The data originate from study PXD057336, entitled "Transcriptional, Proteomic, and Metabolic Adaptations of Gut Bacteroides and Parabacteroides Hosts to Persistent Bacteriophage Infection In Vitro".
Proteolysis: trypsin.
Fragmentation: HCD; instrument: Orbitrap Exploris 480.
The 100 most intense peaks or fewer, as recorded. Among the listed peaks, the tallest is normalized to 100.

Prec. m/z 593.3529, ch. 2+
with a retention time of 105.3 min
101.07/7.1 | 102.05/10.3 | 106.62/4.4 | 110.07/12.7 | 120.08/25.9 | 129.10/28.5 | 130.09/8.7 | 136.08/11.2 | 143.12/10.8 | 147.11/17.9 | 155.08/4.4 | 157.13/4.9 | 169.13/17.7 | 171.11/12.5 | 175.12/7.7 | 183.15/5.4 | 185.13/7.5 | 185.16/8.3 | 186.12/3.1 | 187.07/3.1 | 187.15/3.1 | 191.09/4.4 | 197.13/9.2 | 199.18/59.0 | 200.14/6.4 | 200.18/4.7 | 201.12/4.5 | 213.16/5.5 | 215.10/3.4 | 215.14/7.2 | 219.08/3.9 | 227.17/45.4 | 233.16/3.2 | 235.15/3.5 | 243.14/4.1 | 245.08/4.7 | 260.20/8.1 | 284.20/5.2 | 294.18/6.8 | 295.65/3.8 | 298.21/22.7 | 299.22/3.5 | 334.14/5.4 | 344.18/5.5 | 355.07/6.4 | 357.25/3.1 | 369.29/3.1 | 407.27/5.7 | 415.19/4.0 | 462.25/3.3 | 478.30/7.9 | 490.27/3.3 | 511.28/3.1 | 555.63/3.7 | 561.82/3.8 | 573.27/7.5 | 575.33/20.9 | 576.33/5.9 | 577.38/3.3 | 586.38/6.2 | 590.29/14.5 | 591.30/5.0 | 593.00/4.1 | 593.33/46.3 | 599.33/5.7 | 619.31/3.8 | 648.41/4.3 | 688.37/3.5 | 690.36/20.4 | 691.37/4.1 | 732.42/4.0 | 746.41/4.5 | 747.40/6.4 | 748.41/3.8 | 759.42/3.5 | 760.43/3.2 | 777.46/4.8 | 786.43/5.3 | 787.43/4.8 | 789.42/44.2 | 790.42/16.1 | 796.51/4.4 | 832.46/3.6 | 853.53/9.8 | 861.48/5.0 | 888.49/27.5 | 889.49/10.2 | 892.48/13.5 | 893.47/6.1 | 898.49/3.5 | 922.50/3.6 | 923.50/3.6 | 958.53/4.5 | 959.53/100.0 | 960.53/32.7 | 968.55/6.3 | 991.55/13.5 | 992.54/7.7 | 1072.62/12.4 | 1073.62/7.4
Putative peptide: ILAVVDWLTR
P(correct): 0.99
Other candidates: none
Calculated mass: 1184.6917 Da | Precursor error: -0.4 ppm | Backbone bonds with an ion: 7 of 9 | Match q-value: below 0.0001 | Measured neutral mass: 1184.691 Da | Stretches of unproven order: W7-T9
Fragment ions: y8 (959.53) | a2 (199.18) | b2 (227.17) | y6 (789.42) | y8 iso1 (960.53) | y7 (888.49) | b3 (298.21) | y4 (575.33) | y5 (690.36) | y6 iso1 (790.42) | internal AV (171.11) | y9 (1072.62) | internal AV-CO (143.12) | y7 iso1 (889.49) | internal LT-H2O (197.13) | y1 (175.12) | internal LA (185.13) | y9 iso1 (1073.62) | internal LT (215.14) | y4 iso1 (576.33) | internal LAV (284.20) | internal LA-CO (157.13) | a2 iso1 (200.18) | b3 iso1 (299.22) | internal VD (215.10) | internal LT-CO (187.15)
Looks chimeric with: AKDFQPVVDEAVALFK, charge 3, m/z 592.99; its peaks: y1 (147.11) | b2 (200.14) | y2 (294.18) | y3 (407.27) | y4 (478.30) | b5 (590.29) | y8 (892.48) | y9 (991.55)